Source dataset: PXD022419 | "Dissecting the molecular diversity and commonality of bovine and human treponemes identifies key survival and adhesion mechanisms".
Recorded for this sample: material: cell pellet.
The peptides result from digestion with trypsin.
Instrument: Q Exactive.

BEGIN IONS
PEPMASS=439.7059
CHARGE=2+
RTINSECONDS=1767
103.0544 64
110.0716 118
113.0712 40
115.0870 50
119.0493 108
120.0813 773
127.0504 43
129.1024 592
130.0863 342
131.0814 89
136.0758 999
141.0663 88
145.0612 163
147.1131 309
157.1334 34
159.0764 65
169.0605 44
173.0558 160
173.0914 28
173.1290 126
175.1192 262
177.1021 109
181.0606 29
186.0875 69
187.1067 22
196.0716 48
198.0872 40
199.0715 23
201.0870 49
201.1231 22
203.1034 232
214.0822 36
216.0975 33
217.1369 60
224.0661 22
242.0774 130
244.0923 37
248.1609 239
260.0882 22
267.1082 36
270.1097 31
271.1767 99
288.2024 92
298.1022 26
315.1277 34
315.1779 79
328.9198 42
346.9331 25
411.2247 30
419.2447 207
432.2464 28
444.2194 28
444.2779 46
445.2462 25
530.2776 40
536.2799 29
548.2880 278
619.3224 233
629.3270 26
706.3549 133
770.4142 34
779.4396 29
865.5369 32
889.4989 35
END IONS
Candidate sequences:
- DGSAEMLR (secure)
Modified residues: none
Bonds covered: 6 of 7
Measured neutral mass: 877.397 Da
Fragment assignments: 145.06: a2, 173.06: b2, 175.12: y1, 198.09: GSA-H2O internal, 216.10: GSA internal, 242.08: b3-H2O, 260.09: b3, 271.18: y2-NH3, 288.20: y2, 419.24: y3, 530.28: y4-H2O, 548.29: y4, 619.32: y5, 706.35: y6